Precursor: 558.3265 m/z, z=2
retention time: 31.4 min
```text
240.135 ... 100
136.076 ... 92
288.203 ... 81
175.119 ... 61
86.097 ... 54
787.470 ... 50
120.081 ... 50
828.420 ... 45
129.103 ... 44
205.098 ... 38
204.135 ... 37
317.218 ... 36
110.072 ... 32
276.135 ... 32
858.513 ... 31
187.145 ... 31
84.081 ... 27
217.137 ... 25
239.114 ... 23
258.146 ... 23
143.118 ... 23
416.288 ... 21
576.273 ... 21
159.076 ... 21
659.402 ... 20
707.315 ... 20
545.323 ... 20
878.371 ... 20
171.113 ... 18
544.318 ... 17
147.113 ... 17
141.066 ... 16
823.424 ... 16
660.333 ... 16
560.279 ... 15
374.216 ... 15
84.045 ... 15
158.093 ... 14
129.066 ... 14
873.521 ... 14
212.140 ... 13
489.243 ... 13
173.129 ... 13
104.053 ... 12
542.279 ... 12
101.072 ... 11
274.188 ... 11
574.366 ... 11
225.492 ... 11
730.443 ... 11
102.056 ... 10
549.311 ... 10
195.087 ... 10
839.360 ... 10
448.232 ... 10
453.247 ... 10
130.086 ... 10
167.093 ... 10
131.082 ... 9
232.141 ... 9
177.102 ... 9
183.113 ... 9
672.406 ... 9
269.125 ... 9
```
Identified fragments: 240.135 b3-H2O+, 86.097 imm(L/I), 787.470 y9+, 129.103 y1-H2O+, 204.135 y2+, 317.218 y3+, 858.513 y10+, 84.081 imm(K-NH3), 258.146 b3+, 416.288 y4+, 159.076 b2+, 659.402 y7+, 147.113 y1+, 141.066 b2-H2O+, 730.443 y8+, 130.086 y1-NH3+, 131.082 a2+
Shortlist:
1) GTVAGAGSVVIGK: very high
Modified residues: none; Molecular formula: C48H86N14O16; Calculated mass: 1114.6346 Da; Bonds covered: 9 of 12; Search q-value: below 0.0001; Taxon: Streptomyces peucetius; Order not fixed by the main ion series: G1-T2, G7-V9

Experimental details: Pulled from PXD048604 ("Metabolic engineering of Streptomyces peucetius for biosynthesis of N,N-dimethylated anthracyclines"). The sample derives from Streptomyces peucetius subsp. caesius. Proteins were cut into peptides with trypsin. Fragmentation by HCD; spectra measured on Q Exactive HF.